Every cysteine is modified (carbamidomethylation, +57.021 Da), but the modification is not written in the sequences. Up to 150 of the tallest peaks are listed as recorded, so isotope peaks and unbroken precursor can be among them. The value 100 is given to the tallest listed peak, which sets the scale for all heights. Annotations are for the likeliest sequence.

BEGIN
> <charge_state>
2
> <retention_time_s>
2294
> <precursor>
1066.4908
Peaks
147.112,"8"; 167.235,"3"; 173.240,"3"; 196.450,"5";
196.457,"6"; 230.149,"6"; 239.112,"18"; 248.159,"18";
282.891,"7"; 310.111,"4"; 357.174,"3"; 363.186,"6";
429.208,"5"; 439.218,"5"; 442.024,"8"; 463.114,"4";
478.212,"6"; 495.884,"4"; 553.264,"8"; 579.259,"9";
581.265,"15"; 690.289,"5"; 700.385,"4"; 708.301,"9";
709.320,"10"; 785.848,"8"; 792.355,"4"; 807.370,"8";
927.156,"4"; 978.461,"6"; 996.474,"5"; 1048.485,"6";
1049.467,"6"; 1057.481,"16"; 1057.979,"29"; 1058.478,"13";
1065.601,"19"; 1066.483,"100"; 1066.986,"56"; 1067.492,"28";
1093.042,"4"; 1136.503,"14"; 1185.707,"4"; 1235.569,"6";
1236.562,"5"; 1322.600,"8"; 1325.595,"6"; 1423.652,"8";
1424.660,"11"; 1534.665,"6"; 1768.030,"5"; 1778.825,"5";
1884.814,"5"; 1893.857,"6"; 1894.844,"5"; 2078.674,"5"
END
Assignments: 147.112 y1, 248.159 y2, 363.186 y3, 478.212 y4, 579.259 y5, 708.301 y6, 807.370 y7, 1049.467 y9, 1136.503 y10, 1235.569 y11, 1322.600 y12, 1423.652 y13, 1778.825 y16, 1893.857 y17, 239.112 b2, 581.265 b5, 709.320 b6, 996.474 b9, 1325.595 b12, 1424.660 b13, 1884.814 b17, 230.149 y2-H2O, 690.289 y6-H2O, 1534.665 y14-NH3, 792.355 b7-H2O, 978.461 b9-H2O, 1057.481 precursor-H2O^2, 1057.979 precursor-NH3^2, 1066.483 precursor^2, 357.174 internal-QVE, 429.208 internal-VSNQ, 1058.478 precursor-NH3^2 M+1, 1066.986 precursor^2 M+1, 1067.492 precursor^2 M+2, 1236.562 y11 M+1, 1894.844 y17 M+1
Call: HTDNLQTSVSNQVETDDTK
Match probability: 0.99
Modified residues: none | Mass error: +0.2 ppm | Explained intensity: 81% | Cleavages seen: 15 of 18 | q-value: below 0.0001 | Source protein: Neurobeachin (LRBA, A0A671U652) | Observed mass: 2130.967 Da | Residues whose order the peaks leave open: H1-T2, N4-L5, N11-Q12

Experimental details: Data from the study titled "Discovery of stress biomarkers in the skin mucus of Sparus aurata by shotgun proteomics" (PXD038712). Species of origin: Sparus aurata. Sample details: material: skin mucus; treatment: hypoxia. Digest: trypsin. These spectra were measured on Q Exactive.